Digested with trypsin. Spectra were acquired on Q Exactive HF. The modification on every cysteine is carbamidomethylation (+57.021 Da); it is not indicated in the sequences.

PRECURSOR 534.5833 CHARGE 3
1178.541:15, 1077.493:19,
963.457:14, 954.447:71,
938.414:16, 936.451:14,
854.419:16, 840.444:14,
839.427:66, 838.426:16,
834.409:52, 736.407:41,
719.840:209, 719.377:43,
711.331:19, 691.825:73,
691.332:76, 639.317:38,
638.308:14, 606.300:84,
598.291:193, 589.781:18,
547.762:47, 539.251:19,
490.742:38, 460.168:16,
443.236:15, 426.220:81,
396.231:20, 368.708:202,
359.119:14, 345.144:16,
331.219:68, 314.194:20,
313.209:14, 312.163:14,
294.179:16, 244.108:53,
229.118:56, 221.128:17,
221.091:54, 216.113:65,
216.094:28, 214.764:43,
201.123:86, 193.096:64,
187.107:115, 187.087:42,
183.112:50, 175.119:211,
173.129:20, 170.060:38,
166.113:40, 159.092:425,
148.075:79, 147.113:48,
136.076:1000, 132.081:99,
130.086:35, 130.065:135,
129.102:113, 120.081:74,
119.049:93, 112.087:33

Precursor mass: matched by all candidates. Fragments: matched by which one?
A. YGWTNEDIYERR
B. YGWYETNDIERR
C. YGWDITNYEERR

A
Matches (b and y ions) = 13 for A, 7 for B and 7 for C.

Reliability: confident, 99%
Labelled peaks: y1 at 175.119, y2 at 331.219, y2^2 at 166.113, y4^2 at 312.163, y5 at 736.407, y5^2 at 368.708, y6^2 at 426.220, y7^2 at 490.742, y8^2 at 547.762, y9^2 at 598.291, y10^2 at 691.332, y11^2 at 719.840, b2 at 221.091, y2-18 at 313.209, y2-17 at 314.194, y3-17 at 443.236, y4-17 at 606.300, y5-17 at 719.377, y6-17 at 834.409, y7-17 at 963.457, y8-17 at 1077.493, y8-17^2 at 539.251, y9-17 at 1178.541, a2 at 193.096, internal DI-28 at 201.123, internal GW-28 at 216.113, internal DI at 229.118, internal GW at 244.108, internal NED at 359.119, internal TNED at 460.168, Imm-R-17 at 112.087, Imm-Y at 136.076, Imm-W at 159.092